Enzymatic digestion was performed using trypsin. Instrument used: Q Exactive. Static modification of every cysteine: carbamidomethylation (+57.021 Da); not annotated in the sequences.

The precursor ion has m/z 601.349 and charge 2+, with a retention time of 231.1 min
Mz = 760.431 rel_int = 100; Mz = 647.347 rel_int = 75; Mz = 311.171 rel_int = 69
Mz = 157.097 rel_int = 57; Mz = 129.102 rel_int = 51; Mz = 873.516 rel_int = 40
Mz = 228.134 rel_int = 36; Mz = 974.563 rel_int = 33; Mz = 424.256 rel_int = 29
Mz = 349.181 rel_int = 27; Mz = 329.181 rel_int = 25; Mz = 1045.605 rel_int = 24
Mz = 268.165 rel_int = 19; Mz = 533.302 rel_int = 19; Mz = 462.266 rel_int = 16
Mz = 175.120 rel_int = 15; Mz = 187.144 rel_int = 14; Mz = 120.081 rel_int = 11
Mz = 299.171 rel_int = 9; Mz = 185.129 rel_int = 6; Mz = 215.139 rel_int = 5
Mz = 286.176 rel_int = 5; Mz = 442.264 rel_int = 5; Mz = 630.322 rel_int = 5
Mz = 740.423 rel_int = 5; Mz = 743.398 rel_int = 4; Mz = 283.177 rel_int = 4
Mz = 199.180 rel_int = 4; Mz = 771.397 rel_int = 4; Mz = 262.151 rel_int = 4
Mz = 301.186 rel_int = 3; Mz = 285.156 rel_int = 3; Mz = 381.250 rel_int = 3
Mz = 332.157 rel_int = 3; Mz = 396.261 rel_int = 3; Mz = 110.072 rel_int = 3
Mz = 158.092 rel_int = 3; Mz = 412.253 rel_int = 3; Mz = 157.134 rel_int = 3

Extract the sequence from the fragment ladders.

For precursor m/z 601.349 and charge 2+: neutral mass 1200.683 Da.

Starting from water plus a proton (19.018), the y series reads from the C-terminus:
y1 175.120: +156.102 = R
y2 262.151: +87.031 = S
y3 349.181: +87.030 = S
y4 462.266: +113.085 = L/I
y5 533.302: +71.036 = A
y6 647.347: +114.045 = N
y7 760.431: +113.084 = L/I
y8 873.516: +113.085 = L/I
y9 974.563: +101.047 = T
y10 1045.605: +71.042 = A
Spacing between the final y ion and MH+: 156.09 = tentatively R, or G + V, order unknown

b ions: N-terminus first, starting mass one proton (1.007):
b ion 157.097: +156.090 = tentatively R, or G + V, order unknown
b ion 228.134: +71.037 = A
b ion 329.181: +101.047 = T
b ion 442.264: +113.083 = L/I
b ion 740.423: +298.159 = a stretch that the mass alone does not identify

These steps get as far as (156.090 Da)ATLLNALSSR, leaving the gaps open. Read L as L or I.

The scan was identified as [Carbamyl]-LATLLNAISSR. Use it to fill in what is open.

156.090: [Carbamyl]-L, 156.090 by calculation
Calculated mass 1200.683 Da; observed 1200.683 Da.

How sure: 90%
Peak labels: 129.102: a1, 157.097: b1, 157.134: internal AI-CO, 158.092: y1-NH3, 175.120: y1, 185.129: internal AI, 187.144: internal TL-CO, 215.139: internal TL, 228.134: b2, 262.151: y2, 268.165: internal ATL-H2O, 286.176: internal ATL, 299.171: internal LNA, 301.186: a3, 311.171: b3-H2O, 329.181: b3, 332.157: y3-NH3, 349.181: y3, 412.253: internal LLNA, 424.256: b4-H2O, 442.264: b4, 462.266: y4, 533.302: y5, 630.322: y6-NH3, 647.347: y6, 740.423: b7, 743.398: y7-NH3, 760.431: y7, 873.516: y8, 974.563: y9, 1045.605: y10